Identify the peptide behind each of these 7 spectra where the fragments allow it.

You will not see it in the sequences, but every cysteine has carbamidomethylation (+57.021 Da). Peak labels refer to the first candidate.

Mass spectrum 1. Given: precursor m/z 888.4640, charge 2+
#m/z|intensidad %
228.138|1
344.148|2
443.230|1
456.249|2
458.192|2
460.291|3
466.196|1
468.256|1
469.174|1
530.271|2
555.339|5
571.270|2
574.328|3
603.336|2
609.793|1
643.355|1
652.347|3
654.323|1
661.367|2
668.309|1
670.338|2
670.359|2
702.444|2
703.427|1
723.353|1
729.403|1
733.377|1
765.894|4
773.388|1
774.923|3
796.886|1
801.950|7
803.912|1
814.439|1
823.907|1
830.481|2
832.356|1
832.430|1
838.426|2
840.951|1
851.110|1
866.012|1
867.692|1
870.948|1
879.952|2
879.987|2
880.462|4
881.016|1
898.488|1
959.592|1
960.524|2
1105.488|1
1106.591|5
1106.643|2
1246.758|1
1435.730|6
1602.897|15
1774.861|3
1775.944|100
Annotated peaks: 574.328 is y5 | 830.481 is y7 +QK | 1106.591 is y9 +FE | 603.336 is y10^2+ +V | 1435.730 is y12 +DD | 228.138 is b2 +LN | 456.249 is b4 +LD | 571.270 is b5 +D | 670.338 is b6 +V | 723.353 is b12^2+ | 765.894 is y13-18^2+ | 652.347 is b6-18 | 879.952 is p-17^2+
Suggested sequence: LNLDDVFEQKNEIAK (good)
Modified residues: none; Intensity explained: 15%; Backbone bonds with an ion: 8 of 14; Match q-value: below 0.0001; From protein: Hypersensitive-induced response protein 3 (HIR3, Q9SRH6); Species: Arabidopsis thaliana; Residues whose order the peaks leave open: L1-N2, F7-E8, Q9-K10, N11-E12, I13-K15

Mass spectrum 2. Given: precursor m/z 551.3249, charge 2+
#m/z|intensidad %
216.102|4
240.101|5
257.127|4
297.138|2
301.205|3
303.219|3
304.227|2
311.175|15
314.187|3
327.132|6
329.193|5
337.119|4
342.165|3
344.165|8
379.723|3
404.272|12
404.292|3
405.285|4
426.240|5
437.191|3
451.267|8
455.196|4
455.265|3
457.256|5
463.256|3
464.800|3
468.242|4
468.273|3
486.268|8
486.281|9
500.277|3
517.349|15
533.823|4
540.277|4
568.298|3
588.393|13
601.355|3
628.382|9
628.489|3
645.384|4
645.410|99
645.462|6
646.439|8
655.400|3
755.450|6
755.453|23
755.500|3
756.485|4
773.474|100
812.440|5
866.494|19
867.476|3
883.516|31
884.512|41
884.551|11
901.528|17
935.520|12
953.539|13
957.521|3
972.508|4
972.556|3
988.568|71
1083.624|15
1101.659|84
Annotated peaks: 303.219 is y2 +KR | 404.272 is y3 +T | 517.349 is y4 +I | 588.393 is y5 +A | 645.410 is y6 +G | 773.474 is y7 +Q | 901.528 is y8 +Q | 451.267 is y8^2+ | 988.568 is y9 +S | 628.382 is y6-17 | 755.453 is y7-18 | 883.516 is y8-18 | 884.512 is y8-17 | 486.268 is y9-17^2+ | 311.175 is b3-18 | 455.265 is b9-18^2+ | 216.102 is int(SQ) | 257.127 is int(QQ)
Suggested sequence: LSQQGAITKR (firm)
Modified residues: none; Intensity explained: 60%; Backbone bonds with an ion: 8 of 9; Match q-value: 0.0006; Residues whose order the peaks leave open: K9-R10

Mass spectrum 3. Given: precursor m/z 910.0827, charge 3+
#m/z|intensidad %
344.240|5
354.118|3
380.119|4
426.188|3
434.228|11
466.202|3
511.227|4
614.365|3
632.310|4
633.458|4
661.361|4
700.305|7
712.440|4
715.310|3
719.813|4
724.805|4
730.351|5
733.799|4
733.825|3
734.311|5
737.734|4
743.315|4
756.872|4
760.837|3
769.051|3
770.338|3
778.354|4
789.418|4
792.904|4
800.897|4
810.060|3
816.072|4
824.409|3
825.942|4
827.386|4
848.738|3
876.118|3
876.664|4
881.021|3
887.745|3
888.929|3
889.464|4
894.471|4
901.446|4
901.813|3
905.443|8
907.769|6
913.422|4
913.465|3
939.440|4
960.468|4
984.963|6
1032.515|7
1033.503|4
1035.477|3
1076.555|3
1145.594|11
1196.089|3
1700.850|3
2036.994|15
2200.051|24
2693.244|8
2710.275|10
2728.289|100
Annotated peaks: 434.228 is y4 | 661.361 is y6 +NL | 789.418 is y7 +Q | 1032.515 is y9 +NE | 1145.594 is y10 +I | 2036.994 is y18 | 2200.051 is y19 +Y | 810.060 is y21^3+ +DL | 901.446 is y8-17 | 511.227 is b5-18 | 733.799 is b13-18^2+ | 734.311 is b13-17^2+ | 2728.289 is p
Suggested sequence: EGNDLYMEMKESGVINEQNLAESK (tentative) or EGNDLYMEMKESGVINEQNIAESK (tentative)
Mass alone cannot separate the I and L versions.

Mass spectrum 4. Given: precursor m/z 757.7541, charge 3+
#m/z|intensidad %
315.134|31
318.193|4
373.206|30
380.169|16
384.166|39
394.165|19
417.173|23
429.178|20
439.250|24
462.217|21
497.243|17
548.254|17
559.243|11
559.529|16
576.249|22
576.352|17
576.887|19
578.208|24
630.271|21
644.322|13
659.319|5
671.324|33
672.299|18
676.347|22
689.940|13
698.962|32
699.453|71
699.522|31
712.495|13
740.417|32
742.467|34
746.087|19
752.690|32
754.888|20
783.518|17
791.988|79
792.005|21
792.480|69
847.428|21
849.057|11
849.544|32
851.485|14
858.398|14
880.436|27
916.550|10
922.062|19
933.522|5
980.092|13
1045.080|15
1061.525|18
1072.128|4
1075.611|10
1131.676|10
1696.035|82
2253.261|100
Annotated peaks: 783.518 is y8 | 576.887 is y11^2+ +QLK | 791.988 is y14^2+ +WPF | 922.062 is y16^2+ +FL | 315.134 is b3 +EAN | 429.178 is b4 +N | 576.249 is b5 +F | 671.324 is b6-18 | 548.254 is a5
Suggested sequence: EANNFLWPFQLKAPLGGLKK (good)
Modified residues: none; Intensity explained: 19%; Backbone bonds with an ion: 6 of 19; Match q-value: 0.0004; Residues whose order the peaks leave open: E1-N3, W7-F9, Q10-K12, A13-K20

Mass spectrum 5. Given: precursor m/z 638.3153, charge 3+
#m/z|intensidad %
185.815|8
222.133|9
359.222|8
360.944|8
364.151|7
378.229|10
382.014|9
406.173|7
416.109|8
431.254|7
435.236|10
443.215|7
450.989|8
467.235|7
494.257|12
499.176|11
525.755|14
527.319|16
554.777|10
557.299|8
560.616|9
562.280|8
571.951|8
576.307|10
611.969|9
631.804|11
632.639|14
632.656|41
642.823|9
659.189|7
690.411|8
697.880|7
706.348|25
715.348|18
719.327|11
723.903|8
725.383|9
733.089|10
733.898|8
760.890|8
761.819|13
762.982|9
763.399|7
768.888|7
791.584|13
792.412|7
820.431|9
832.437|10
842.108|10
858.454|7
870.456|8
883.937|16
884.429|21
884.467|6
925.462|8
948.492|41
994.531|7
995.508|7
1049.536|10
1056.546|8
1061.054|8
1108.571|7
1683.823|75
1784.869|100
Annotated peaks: 1108.571 is y10 | 554.777 is y10^2+ | 768.888 is y14^2+ | 1683.823 is y15 +F | 1784.869 is y16 +T | 706.348 is b6 | 883.937 is b16^2+ | 884.429 is y16-17^2+ | 632.656 is p-17^3+
Suggested sequence: KTFAEEVNAAFRDSAEK (good)
Modified residues: none; Intensity explained: 36%; Backbone bonds with an ion: 6 of 16; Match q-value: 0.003; Residues whose order the peaks leave open: A4-E6, N8-E16

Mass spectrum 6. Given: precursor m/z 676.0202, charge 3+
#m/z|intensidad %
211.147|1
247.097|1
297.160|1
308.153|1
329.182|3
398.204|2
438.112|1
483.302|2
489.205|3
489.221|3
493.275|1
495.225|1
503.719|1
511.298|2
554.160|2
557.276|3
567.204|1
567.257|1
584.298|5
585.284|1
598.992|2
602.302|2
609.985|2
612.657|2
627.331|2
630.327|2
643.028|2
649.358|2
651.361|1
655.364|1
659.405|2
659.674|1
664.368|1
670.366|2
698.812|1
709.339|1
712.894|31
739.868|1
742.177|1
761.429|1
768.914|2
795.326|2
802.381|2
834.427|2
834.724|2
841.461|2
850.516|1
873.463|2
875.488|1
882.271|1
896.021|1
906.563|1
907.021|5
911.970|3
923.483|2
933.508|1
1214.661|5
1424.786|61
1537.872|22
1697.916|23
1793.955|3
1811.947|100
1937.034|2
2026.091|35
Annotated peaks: 1214.661 is y10 | 664.368 is y11^2+ +I | 1424.786 is y12 +P | 712.894 is y12^2+ | 1537.872 is y13 +L | 1697.916 is y14 +C | 1811.947 is y15 +N | 329.182 is b3 +TLN | 489.221 is b4 +C | 602.302 is b5 +L | 655.364 is y11-18^2+ | 1793.955 is y15-18 | 584.298 is b5-18 | 585.284 is b5-17 | 670.366 is p-17^3+ | 211.147 is int(LP)
Suggested sequence: TLNCLPIANIEHFRAEK (good)
Modified residues: only the fixed ones; Intensity explained: 69%; Backbone bonds with an ion: 6 of 16; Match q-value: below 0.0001; Residues whose order the peaks leave open: T1-L2, A8-K17

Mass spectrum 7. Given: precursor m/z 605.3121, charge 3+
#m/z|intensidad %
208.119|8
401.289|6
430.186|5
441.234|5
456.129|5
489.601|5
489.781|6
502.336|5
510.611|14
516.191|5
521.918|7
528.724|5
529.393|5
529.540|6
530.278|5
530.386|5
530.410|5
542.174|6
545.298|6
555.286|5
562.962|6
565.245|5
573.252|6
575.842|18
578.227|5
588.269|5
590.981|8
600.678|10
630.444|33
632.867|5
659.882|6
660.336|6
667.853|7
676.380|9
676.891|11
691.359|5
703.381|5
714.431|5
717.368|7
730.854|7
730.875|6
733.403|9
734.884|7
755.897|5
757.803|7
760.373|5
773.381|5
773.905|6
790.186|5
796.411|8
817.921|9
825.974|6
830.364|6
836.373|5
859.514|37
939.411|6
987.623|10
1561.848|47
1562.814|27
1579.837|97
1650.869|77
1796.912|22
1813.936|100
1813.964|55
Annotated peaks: 529.393 is y4 | 630.444 is y5 +T | 859.514 is y7 +ND | 575.842 is y9^2+ +YK | 632.867 is y10^2+ +N | 676.380 is y11^2+ +S | 733.403 is y12^2+ +N | 1579.837 is y13 +N | 1650.869 is y14 +A | 1562.814 is y13-17 | 1813.936 is p
Suggested sequence: YANNSNYKNDTIIRK (good)
Modified residues: none; Intensity explained: 49%; Backbone bonds with an ion: 9 of 14; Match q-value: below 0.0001; Residues whose order the peaks leave open: Y7-K8, N9-D10, I12-K15

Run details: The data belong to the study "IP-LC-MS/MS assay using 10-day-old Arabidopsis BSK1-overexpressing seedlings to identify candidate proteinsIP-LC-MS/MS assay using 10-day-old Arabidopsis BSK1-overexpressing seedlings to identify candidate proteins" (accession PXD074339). The sample was obtained from Arabidopsis thaliana. Sample details: material: seedlings; time: 10 days; extract: anti-GFP immunoprecipitation. The protein sample was treated with trypsin for digestion. How were the spectra acquired? On timsTOF Pro, using CID.